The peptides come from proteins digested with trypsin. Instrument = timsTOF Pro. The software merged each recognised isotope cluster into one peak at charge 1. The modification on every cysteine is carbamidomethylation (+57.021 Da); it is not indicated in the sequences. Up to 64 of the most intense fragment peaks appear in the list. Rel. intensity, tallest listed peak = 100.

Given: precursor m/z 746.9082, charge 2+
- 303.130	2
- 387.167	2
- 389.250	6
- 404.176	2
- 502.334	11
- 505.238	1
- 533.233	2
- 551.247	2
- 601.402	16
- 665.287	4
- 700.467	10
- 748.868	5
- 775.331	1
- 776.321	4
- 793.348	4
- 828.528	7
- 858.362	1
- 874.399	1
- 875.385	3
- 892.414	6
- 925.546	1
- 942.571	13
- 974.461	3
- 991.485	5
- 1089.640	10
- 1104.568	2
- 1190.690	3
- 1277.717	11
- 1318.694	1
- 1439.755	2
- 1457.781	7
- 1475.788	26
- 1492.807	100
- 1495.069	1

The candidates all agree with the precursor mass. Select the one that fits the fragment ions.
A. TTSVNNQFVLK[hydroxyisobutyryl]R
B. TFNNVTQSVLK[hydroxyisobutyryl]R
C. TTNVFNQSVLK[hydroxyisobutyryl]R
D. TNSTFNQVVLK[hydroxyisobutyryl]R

Selected: D, TNSTFNQVVLK[hydroxyisobutyryl]R. b and y ion matches: 7 for A, 7 for B, 7 for C and 18 for D.

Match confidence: probable, 90%
Peak assignments: 1492.807 prec | 601.402 y_4 | 942.571 y_7 | 502.334 y_3 | 1277.717 y_10 | 700.467 y_5 | 1089.640 y_8 | 828.528 y_6 | 892.414 b_8 | 389.250 y_2 | 991.485 b_9 | 793.348 b_7 | 776.321 b_7-NH3 | 665.287 b_6 | 875.385 b_8-NH3 | 1190.690 y_9 | 974.461 b_9-NH3 | 1104.568 b_10 | 533.233 b_5-H2O | 551.247 b_5 | 404.176 b_4 | 303.130 b_3 | 1318.694 b_11 | 775.331 b_7-H2O | 925.546 y_7-NH3 | 874.399 b_8-H2O